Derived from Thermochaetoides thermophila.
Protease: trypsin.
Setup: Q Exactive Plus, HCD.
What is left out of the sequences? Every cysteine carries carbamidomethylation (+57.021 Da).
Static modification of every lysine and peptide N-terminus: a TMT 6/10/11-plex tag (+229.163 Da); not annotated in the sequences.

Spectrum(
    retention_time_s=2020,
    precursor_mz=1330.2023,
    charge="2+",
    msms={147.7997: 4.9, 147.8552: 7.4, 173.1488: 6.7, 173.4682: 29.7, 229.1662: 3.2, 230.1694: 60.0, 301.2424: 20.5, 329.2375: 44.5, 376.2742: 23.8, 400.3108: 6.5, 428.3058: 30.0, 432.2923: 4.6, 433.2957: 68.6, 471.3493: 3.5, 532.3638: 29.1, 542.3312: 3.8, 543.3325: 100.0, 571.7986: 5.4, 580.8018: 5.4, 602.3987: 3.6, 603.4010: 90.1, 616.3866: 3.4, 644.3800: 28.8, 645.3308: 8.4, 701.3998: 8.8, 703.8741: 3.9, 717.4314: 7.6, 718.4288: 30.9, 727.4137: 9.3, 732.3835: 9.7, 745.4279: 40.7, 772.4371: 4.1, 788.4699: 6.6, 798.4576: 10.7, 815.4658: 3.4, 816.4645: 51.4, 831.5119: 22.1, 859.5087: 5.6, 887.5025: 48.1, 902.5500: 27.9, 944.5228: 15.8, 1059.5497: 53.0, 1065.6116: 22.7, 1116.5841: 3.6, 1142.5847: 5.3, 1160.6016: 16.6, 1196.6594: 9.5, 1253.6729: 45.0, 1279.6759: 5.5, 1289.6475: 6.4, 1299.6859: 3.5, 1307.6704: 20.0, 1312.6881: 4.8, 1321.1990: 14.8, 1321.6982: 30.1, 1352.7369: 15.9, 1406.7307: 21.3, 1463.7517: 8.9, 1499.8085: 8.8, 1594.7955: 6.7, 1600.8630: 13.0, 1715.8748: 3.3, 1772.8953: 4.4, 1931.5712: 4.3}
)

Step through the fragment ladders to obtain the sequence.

Precursor m/z 1330.2023, charge 2+, neutral mass 2658.390 Da.

The y ions, taken from the C-terminus, build up from water plus a proton (19.018):
y1 376.2742: +357.2564 = K(+229.16)
y2 433.2957: +57.0215 = G
y3 532.3638: +99.0681 = V
y4 603.4010: +71.0372 = A
y5 718.4288: +115.0278 = D
y6 831.5119: +113.0831 = L/I
y7 902.5500: +71.0381 = A
y8 1065.6116: +163.0616 = Y
y9 1196.6594: +131.0478 = M
y10 1253.6729: +57.0135 = G
y11 1352.7369: +99.0640 = V
y12 1499.8085: +147.0716 = F
y13 1600.8630: +101.0545 = T
y14 1715.8748: +115.0118 = D
y15 1772.8953: +57.0205 = G
What is left from the last y ion to MH+: 886.50 = a gap, not read here

b ladder, starting at 1.007 for a proton, read from the N-terminus:
b1 329.2375: +328.2302 = V with the terminal +229.16
b2 428.3058: +99.0683 = V
b3 543.3325: +115.0267 = D
b4 644.3800: +101.0475 = T
b5 745.4279: +101.0479 = T
b6 816.4645: +71.0366 = A
b7 887.5025: +71.0380 = A
b8 944.5228: +57.0203 = G
b9 1059.5497: +115.0269 = D
b10 1160.6016: +101.0519 = T
b11 1307.6704: +147.0688 = F
b12 1406.7307: +99.0603 = V
b13 1463.7517: +57.0210 = G
b14 1594.7955: +131.0438 = M

VVDTTAAGDTFVGMYALDAVGK is the matched peptide, and its calculated mass is 2658.398 Da. The ladders do not distinguish L from I.

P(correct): 99%
Peak labels: 230.1694 (whole tag), 301.2424 (a(1)), 329.2375 (b(1)), 376.2742 (y(1)), 400.3108 (a(2)), 428.3058 (b(2)), 433.2957 (y(2)), 532.3638 (y(3)), 543.3325 (b(3)), 603.4010 (y(4)), 616.3866 (a(4)), 644.3800 (b(4)), 701.3998 (y(5)-17), 717.4314 (a(5)), 718.4288 (y(5)), 727.4137 (b(5)-18), 745.4279 (b(5)), 788.4699 (a(6)), 798.4576 (b(6)-18), 816.4645 (b(6)), 831.5119 (y(6)), 859.5087 (a(7)), 887.5025 (b(7)), 902.5500 (y(7)), 944.5228 (b(8)), 1059.5497 (b(9)), 1065.6116 (y(8)), 1142.5847 (b(10)-18), 1160.6016 (b(10)), 1196.6594 (y(9)), 1253.6729 (y(10)), 1279.6759 (a(11)), 1289.6475 (b(11)-18), 1307.6704 (b(11)), 1321.1990 (parent-18^2), 1321.6982 (parent-17^2), 1352.7369 (y(11)), 1406.7307 (b(12)), 1463.7517 (b(13)), 1499.8085 (y(12)), 1594.7955 (b(14)), 1600.8630 (y(13)), 1715.8748 (y(14)), 1772.8953 (y(15))